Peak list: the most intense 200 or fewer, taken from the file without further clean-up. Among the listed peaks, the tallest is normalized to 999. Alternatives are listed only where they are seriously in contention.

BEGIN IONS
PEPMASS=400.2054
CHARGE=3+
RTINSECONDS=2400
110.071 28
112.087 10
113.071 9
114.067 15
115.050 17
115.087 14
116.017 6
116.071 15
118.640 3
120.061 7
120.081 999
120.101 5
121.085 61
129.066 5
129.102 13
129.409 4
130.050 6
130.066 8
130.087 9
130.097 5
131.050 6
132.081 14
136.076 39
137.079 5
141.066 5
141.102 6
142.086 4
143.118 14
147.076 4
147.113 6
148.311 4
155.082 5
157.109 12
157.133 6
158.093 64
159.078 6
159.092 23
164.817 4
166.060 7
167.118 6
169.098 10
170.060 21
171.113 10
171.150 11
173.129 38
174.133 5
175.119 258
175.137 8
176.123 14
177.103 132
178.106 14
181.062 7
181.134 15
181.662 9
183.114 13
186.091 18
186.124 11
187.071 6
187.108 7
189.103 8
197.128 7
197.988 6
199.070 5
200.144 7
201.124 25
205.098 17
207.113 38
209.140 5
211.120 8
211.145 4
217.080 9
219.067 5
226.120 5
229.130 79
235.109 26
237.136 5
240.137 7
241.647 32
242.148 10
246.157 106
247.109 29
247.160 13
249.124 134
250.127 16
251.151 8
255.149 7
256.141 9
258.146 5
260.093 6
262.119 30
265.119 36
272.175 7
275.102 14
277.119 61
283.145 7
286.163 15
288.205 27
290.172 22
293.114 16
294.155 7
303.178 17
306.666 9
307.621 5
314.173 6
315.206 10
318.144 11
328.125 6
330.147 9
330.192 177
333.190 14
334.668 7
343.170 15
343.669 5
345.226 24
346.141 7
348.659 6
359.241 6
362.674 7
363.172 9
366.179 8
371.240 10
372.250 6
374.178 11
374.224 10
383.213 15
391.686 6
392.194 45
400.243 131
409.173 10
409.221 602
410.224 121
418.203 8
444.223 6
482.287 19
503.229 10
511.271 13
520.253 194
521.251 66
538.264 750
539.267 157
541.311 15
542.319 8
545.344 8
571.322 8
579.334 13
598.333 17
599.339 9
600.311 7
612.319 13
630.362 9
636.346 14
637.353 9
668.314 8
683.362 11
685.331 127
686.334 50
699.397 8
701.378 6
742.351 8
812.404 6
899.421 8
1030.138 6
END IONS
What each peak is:
y1	175.119
y2	303.178
y4	511.271
y4(2+)	256.141
y5	612.319
y5(2+)	306.666
y6	683.362
y7	812.404
y8	899.421
y1-H2O	157.109
y1-NH3	158.093
a2	272.175
imm. H	110.071
imm. R-NH3	112.087
imm. W	159.092
y1 M+1	176.123
First choice: WLSEATHAQR (very likely)
Formula: C52H79N17O16; Calculated monoisotopic mass: 1197.5891 Da; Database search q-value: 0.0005; Protein's organism: Mycobacterium tuberculosis; Neutral mass: 1197.594 Da; Order not shown by the fragments: W1-L2, H7-A8
Another precursor seems to contribute: GGFEYAR, 2+, precursor 400.19. Ions: b2 115.050, y2 246.157, b3 262.119, y3 409.221, y4 538.264, y5 685.331, y6 742.351

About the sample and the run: Taxon: Mycobacterium tuberculosis H37Rv. The digestion used trypsin. The peptides were measured on Orbitrap Eclipse.